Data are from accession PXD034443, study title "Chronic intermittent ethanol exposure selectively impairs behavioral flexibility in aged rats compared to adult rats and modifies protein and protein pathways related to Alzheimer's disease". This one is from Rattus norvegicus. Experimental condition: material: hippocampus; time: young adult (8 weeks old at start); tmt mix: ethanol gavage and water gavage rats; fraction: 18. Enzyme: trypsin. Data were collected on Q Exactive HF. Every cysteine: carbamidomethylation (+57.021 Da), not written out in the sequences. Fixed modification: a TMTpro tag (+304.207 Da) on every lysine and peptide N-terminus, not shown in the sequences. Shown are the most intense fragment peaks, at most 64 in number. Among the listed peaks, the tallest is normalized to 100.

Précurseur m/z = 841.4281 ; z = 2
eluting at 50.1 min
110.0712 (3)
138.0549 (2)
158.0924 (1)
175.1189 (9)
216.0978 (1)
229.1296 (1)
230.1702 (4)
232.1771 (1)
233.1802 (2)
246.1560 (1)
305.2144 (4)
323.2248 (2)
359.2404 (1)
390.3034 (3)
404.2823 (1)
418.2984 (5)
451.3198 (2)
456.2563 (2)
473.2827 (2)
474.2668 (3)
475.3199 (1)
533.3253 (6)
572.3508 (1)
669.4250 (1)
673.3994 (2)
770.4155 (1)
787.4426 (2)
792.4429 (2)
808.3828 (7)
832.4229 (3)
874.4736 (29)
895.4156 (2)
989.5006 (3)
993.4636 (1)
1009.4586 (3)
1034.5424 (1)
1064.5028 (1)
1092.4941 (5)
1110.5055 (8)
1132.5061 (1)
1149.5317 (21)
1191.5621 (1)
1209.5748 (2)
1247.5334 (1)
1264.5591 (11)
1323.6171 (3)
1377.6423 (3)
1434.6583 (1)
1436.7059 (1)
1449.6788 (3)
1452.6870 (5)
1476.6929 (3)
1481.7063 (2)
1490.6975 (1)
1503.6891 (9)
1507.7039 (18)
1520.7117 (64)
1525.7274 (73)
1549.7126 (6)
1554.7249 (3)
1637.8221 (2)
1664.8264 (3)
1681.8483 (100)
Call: LDCDSNTVNLAR
ID confidence: 0.99
Elemental formula: C62[13C]7H117N19[15N]2O25S | Calculated monoisotopic mass: 1680.8426 Da | Precursor error: -0.6 ppm | Bond coverage: 11 of 11 | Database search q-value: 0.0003 | Observed mass: 1680.842 Da | Order taken from the database: none
Peak identities: 158.09 is y(1)-NH3, 175.12 is y(1), 229.13 is y(2)-NH3, 246.16 is y(2), 305.21 is intact tag, 359.24 is y(3), 390.30 is a(1), 418.30 is b(1), 456.26 is y(4)-NH3, 473.28 is y(4), 533.33 is b(2), 572.35 is y(5), 673.40 is y(6), 770.42 is y(7)-NH3, 787.44 is y(7), 808.38 is b(4), 832.42 is precursor-H2O 2+, 874.47 is y(8), 895.42 is b(5), 989.50 is y(9), 1009.46 is b(6), 1092.49 is b(7)-H2O, 1110.51 is b(7), 1132.51 is y(10)-NH3, 1149.53 is y(10), 1191.56 is b(8)-H2O, 1209.57 is b(8), 1247.53 is y(11)-NH3, 1264.56 is y(11), 1323.62 is b(9), 1436.71 is b(10), 1681.85 is precursor